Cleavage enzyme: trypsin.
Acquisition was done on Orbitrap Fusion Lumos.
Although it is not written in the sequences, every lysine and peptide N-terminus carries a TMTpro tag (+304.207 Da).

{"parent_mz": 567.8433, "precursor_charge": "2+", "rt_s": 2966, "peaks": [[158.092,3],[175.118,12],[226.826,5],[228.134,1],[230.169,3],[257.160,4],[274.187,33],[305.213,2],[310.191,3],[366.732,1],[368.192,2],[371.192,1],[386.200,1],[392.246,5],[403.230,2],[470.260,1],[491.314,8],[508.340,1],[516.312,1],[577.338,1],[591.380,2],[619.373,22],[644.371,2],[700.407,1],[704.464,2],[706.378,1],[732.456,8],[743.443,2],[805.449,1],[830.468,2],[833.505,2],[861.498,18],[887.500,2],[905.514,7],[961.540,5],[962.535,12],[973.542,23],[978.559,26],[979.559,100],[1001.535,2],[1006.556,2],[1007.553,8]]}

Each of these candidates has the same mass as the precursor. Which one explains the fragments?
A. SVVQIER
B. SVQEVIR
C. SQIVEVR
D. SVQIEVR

Chosen: D (SVQIEVR).

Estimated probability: 0.99
Identified fragments:
158.092 → y1-NH3
175.118 → y1
257.160 → y2-NH3
274.187 → y2
305.213 → tag ion
371.192 → QIE internal
386.200 → y3-NH3
392.246 → b1
403.230 → y3
470.260 → VQIE internal
491.314 → b2
516.312 → y4
591.380 → a3
619.373 → b3
644.371 → y5
704.464 → a4
732.456 → b4
743.443 → y6
833.505 → a5
861.498 → b5